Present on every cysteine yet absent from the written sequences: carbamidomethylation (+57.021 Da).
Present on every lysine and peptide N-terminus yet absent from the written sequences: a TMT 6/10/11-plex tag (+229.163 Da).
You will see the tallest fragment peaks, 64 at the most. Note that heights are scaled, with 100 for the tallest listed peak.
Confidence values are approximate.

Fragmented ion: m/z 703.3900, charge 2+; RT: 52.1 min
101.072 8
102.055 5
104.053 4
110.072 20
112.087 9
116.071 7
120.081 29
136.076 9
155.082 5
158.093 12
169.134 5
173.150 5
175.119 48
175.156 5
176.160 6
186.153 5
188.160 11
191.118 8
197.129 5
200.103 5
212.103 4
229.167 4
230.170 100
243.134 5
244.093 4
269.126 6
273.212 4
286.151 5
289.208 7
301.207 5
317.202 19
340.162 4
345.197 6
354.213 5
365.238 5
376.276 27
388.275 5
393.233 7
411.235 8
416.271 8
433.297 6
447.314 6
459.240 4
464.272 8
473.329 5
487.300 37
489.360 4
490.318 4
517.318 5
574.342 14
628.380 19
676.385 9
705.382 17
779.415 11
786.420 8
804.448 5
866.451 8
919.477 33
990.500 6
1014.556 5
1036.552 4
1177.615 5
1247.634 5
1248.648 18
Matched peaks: {"imm. Q": 101.07, "imm. M": 104.05, "imm. R-NH3": 112.09, "y1-NH3": 158.09, "y1": 175.12, "tag ion": 230.17, "y2-NH3": 286.15, "a1": 289.21, "b1": 317.20, "a2": 388.28, "b2": 416.27, "y4": 487.30, "b3": 517.32, "b4": 574.34, "b5": 705.38, "b6": 804.45, "b7": 919.48, "y9": 990.50, "b8-H2O": 1014.56}
ID: SVTGMVDLAQR
Chance of being right: 99%
Modifications: only the fixed ones; Elemental formula: C56[13C]4H105N16[15N]O19S; Calculated monoisotopic mass: 1404.7598 Da; Error: +4.0 ppm; Cleavages seen: 8 of 10

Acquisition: The analysed material came from Mus musculus. The sample: material: skeletal muscle. Enzymatic digestion was performed using trypsin. Acquired on Q Exactive HF.